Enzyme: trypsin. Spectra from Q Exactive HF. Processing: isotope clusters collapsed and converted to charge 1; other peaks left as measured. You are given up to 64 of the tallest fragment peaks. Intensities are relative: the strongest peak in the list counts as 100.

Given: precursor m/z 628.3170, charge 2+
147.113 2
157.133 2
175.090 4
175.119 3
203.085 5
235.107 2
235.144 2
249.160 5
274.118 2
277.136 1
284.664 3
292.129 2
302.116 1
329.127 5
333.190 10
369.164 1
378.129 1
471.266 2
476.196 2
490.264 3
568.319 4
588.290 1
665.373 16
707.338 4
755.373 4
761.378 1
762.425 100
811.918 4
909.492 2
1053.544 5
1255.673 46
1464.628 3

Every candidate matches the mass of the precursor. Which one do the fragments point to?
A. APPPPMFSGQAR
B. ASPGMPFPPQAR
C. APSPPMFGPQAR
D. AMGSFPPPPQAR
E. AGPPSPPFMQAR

Candidate D: AMGSFPPPPQAR.

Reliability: very strong, 99%
Fragment assignments: a2 at 175.090, y1 at 175.119, b2 at 203.085, internal SF at 235.107, internal GSF-18 at 274.118, internal GSF at 292.129, b4-18 at 329.127, y6^2 at 333.190, y4 at 471.266, b5-18 at 476.196, y5 at 568.319, y6 at 665.373, y7 at 762.425, y8 at 909.492, y10 at 1053.544